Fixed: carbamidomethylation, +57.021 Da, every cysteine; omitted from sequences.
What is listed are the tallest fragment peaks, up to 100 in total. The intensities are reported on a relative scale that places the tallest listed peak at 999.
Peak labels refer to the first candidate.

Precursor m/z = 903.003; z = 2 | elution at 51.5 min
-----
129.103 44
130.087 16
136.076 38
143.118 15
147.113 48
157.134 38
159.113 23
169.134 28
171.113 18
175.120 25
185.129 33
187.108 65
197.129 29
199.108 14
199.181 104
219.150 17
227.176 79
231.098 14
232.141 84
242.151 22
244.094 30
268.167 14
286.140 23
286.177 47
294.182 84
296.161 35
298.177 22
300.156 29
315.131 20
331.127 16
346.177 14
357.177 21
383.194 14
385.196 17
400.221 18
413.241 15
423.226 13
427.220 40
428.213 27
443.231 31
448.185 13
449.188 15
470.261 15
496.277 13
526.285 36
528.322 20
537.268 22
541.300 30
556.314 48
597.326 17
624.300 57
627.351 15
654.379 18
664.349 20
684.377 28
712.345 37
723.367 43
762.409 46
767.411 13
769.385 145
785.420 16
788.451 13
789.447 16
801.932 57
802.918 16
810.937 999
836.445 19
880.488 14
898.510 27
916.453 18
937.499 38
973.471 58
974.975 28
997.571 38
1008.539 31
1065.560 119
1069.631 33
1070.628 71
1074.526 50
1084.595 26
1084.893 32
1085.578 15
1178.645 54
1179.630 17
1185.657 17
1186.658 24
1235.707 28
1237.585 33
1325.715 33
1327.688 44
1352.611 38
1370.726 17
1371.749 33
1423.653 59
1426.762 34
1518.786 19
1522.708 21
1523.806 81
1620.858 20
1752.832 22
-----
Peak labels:
* 147.113 = y(1)+
* 294.182 = y(2)+
* 423.226 = y(3)+
* 537.268 = y(4)+
* 624.300 = y(5)+
* 723.367 = y(6)+
* 836.445 = y(7)+
* 937.499 = y(8)+
* 1008.539 = y(9)+
* 1065.560 = y(10)+
* 1178.645 = y(11)+
* 1325.715 = y(12)+
* 1426.762 = y(13)+
* 1523.806 = y(14)+
* 762.409 = y(14)++
* 1620.858 = y(15)+
* 810.937 = y(15)++
* 185.129 = b(2)+
* 627.351 = b(6)+
* 129.103 = y(1)-H2O+
* 130.087 = y(1)-NH3+
* 801.932 = y(15)-H2O++
* 157.134 = a(2)+
* 143.118 = int(LG-CO)
* 159.113 = int(VS-CO)
* 171.113 = int(LG)
* 187.108 = int(VS)
* 199.108 = int(PT)
* 242.151 = int(LGA)
* 244.094 = int(NE)
* 268.167 = int(ATI-H2O)
* 286.177 = int(ATI)
* 296.161 = int(PPT)
* 331.127 = int(SNE)
* 346.177 = int(PTF)
* 443.231 = int(PPTF)
* 556.314 = int(PPTFL)
Ranking:
1) ALPPTFLGATIVSNEFK: 0.50
2) ALPPTFLGATLVSNEFK: 0.50
Leucine and isoleucine cannot be told apart here.

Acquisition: The sample was taken from Burkholderia sp. H5.7(2011). Sample details: strain: SRS-46; genome: SAMN08567954; material: cells; treatment: untreated (no uranium); dose: 0 µM uranium; time: 1 day; medium: 4 M medium with 0.04% yeast extract. Proteins were cut into peptides with trypsin. These spectra were measured on Q Exactive.